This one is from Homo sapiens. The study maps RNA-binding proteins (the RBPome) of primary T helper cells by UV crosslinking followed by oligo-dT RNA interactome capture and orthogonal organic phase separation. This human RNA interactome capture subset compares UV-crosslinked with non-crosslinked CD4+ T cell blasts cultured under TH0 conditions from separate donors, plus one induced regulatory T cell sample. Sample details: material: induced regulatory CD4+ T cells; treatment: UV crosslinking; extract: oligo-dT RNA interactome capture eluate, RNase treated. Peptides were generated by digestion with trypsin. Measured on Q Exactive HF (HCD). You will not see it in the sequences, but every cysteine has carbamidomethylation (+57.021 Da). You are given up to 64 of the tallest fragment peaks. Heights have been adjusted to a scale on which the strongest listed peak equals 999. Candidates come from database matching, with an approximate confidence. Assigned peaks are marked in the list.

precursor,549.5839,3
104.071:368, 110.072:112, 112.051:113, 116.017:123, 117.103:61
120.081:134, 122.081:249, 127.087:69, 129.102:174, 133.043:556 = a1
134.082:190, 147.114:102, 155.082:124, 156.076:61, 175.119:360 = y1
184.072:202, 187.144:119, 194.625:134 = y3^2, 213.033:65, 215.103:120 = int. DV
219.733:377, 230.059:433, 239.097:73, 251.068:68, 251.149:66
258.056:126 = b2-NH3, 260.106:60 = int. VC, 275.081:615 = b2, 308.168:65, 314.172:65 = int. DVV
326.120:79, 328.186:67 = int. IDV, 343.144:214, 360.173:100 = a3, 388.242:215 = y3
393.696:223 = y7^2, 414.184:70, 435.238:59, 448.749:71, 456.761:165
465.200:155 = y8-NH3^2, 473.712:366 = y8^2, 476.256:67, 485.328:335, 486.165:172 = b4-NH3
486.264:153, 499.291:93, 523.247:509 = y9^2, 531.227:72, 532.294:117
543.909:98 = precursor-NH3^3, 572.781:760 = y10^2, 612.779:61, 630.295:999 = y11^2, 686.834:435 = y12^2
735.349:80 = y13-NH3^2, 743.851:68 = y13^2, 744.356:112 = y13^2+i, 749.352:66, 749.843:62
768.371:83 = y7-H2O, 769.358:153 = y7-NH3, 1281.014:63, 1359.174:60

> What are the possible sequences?
CNIDVVCPEGDGRR
Posterior probability: 0.99

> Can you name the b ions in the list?
b2.

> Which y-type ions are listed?
y1, y3, y7, y8, y9, y10, y11, y12 and y13.

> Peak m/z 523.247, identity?
It is y9^2 at m/z 523.247: the last 9 residues (VCPEGDGRR), charge 2+.